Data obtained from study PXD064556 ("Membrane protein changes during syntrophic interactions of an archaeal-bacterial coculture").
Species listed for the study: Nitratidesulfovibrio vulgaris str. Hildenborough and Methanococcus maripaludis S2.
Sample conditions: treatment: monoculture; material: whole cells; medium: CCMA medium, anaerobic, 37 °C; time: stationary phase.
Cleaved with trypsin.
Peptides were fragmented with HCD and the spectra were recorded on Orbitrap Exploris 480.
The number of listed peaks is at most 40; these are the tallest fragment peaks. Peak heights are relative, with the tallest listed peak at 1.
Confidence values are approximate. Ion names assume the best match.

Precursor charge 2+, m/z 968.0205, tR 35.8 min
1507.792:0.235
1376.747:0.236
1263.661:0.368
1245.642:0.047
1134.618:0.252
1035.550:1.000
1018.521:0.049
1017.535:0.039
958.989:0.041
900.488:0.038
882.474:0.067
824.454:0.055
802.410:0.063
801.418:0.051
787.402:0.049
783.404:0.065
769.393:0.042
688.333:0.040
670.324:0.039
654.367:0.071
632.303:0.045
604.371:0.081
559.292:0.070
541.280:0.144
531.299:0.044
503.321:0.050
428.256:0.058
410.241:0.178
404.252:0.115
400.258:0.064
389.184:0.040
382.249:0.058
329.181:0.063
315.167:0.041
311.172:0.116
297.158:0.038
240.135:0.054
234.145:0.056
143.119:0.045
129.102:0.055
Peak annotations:
- 129.102: y_1-H2O
- 143.119: a_2
- 234.145: y_2
- 311.172: b_4-H2O
- 329.181: b_4
- 389.184: GTVM internal
- 400.258: a_5
- 404.252: y_4
- 410.241: b_5-H2O
- 428.256: b_5
- 503.321: y_5
- 531.299: a_6
- 541.280: b_6-H2O
- 559.292: b_6
- 604.371: y_6
- 632.303: PNGYTV internal
- 654.367: b_7-H2O
- 783.404: b_8-H2O
- 801.418: b_8
- 824.454: y_8
- 882.474: b_9-H2O
- 900.488: b_9
- 1017.535: y_10-H2O
- 1018.521: y_10-NH3
- 1035.550: y_10
- 1134.618: y_11
- 1245.642: y_12-H2O
- 1263.661: y_12
- 1376.747: y_13
- 1507.792: y_14
Candidate peptides: {"GIGTVMIEVPNGYTVGISK": "confident, 99%"}
Elemental formula: C86H143N21O27S | Precursor error: +4.2 ppm | Intensity explained: 89% | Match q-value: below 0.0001 | Source protein: GTP cyclohydrolase MptA (mptA, Q6M183) | Precursor neutral mass: 1934.026 Da